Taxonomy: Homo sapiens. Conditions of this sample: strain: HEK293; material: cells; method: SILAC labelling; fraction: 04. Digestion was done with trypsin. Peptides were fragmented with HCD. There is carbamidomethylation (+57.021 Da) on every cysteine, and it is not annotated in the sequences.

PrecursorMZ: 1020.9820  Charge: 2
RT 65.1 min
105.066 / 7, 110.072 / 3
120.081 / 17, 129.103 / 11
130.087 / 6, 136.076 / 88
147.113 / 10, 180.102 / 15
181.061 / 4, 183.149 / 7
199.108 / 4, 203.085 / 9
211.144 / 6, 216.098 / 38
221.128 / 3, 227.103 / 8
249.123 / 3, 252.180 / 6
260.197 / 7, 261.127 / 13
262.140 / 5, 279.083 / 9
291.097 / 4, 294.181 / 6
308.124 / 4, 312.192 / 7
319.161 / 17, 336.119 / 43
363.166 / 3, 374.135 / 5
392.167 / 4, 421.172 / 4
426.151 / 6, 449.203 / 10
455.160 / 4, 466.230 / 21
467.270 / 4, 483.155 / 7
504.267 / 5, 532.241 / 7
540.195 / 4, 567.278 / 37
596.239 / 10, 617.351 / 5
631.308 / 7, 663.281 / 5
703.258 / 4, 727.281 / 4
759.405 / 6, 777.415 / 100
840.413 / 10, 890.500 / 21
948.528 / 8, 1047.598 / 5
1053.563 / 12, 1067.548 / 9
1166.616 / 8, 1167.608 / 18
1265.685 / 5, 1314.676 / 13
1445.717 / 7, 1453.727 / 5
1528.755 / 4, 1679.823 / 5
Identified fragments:
147.113	y1+ +K
262.140	y2+ +D
319.161	y3+ +G
466.230	y4+ +F
567.278	y5+ +T
777.415	y7+ +PI
890.500	y8+ +L
1053.563	y9+ +Y
1167.608	y10+ +N
1314.676	y11+ +F
1445.717	y12+ +M
336.119	b3+ +DGY
449.203	b4+ +I
596.239	b5+ +M(+15.99)
727.281	b6+ +M
129.103	y1-H2O+
130.087	y1-NH3+
759.405	y7-H2O+
1528.755	y13-CH4SO+
532.241	b5-CH4SO+
663.281	b6-CH4SO+
308.124	a3+
183.149	LP-CO internal
211.144	LP internal
221.128	TF-CO internal
249.123	TF internal
261.127	IM(+15.99) internal
279.083	M(+15.99)M internal
294.181	PIT-H2O internal
312.192	PIT internal
392.167	IM(+15.99)M internal
421.172	TFGD internal
426.151	M(+15.99)MF internal
540.195	M(+15.99)MFN internal
631.308	PITFGD internal
120.081	imm. F
136.076	imm. Y
Peptide: DGYIM(+15.99)MFNYLPITFGDK
Confidence in the match: 99%
Mods: oxidation on M5
Chemical formula: C95H137N19O27S2
Calculated mass: 2039.9373 Da
Explained intensity: 74%
Bonds covered: 13 of 16
Source protein: Stalled ribosome sensor GCN1 (GCN1, Q92616)
Taxon: Homo sapiens
Observed mass: 2039.949 Da
Order taken from the database: D1-Y3, P11-I12